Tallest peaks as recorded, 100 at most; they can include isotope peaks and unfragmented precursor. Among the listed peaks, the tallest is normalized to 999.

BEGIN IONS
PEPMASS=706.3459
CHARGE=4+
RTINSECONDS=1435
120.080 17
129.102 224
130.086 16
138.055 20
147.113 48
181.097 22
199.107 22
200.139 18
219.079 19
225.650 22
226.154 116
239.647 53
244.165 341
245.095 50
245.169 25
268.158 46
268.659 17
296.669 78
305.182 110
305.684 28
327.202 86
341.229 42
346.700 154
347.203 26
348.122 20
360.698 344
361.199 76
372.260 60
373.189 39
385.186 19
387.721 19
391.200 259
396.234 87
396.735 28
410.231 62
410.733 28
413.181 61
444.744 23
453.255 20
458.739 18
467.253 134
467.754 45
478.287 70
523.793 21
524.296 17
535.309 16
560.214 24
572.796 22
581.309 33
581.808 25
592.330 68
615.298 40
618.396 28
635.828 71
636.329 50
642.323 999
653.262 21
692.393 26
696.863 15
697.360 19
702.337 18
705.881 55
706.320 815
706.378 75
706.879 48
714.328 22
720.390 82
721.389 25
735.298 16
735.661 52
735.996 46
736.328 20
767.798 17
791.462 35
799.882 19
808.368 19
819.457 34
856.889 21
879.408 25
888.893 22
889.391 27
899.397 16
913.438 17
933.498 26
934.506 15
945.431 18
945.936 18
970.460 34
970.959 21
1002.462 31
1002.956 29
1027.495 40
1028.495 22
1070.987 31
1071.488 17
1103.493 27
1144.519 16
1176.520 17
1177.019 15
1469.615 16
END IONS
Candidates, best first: {"RLAHGGQVNLDM(ox)EDHRDEDFVKPK": 0.99}
Elemental formula: C119H188N38O40S | Theoretical neutral mass: 2821.3566 Da | Error: -0.7 ppm | Intensity explained: 46% | Protein's organism: Homo sapiens | Precursor neutral mass: 2821.354 Da | Residues the ladder does not order: R1-A3, M12-D14, H15-D19
Peak identities: 360.698 is b7^2 | 244.165 is y2 | 129.102 is y1-H2O | 467.253 is b9^2 | 226.154 is y2-H2O | 327.202 is int VNL | 720.390 is b7 | 296.669 is b6^2 | 361.199 is b7^2 iso1 | 635.828 is y10^2 | 478.287 is b4 | 592.330 is b6 | 410.231 is b8^2 | 372.260 is y3 | 239.647 is b4^2 | 735.661 is b19^3 | 636.329 is y10^2 iso1 | 147.113 is y1 | 268.158 is b5^2 | 735.996 is b19^3 iso1 | 467.754 is b9^2 iso1 | 341.229 is b3 | 791.462 is a8 | 819.457 is b8 | 970.460 is y16-CH4SO^2 | 581.309 is b11^2 | 1002.462 is y16^2 | 1002.956 is y16^2 iso1 | 410.733 is b8^2 iso1 | 618.396 is y5 | 889.391 is y14^2 iso1 | 933.498 is b9 | 692.393 is a7 | 245.169 is y2 iso1 | 721.389 is b7 iso1 | 581.808 is b11^2 iso1 | 888.893 is y14^2 | 572.796 is b11-NH3^2 | 970.959 is y16-CH4SO^2 iso1 | 523.793 is b10^2 | 856.889 is y14-CH4SO^2 | 736.328 is b19^3 iso2 | 945.936 is y15^2 iso1 | 458.739 is b9-NH3^2 | 945.431 is y15^2 | 1176.520 is b20^2 | 913.438 is y15-CH4SO^2 | 268.659 is b5^2 iso1 | 524.296 is b10^2 iso1 | 120.080 is imm. F | 535.309 is b5 | 130.086 is y1-NH3 | 1177.019 is b20^2 iso1 | 934.506 is b9 iso1

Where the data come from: Sample origin: Homo sapiens. Sample details: clinical group: histologically normal; time: fetal; material: testis; extract: basic reversed-phase peptide fractionation; method: basic reversed-phase fractionation, LTQ Orbitrap Elite; fraction: 25. Proteolysis was carried out with trypsin. MS/MS fragmentation: HCD.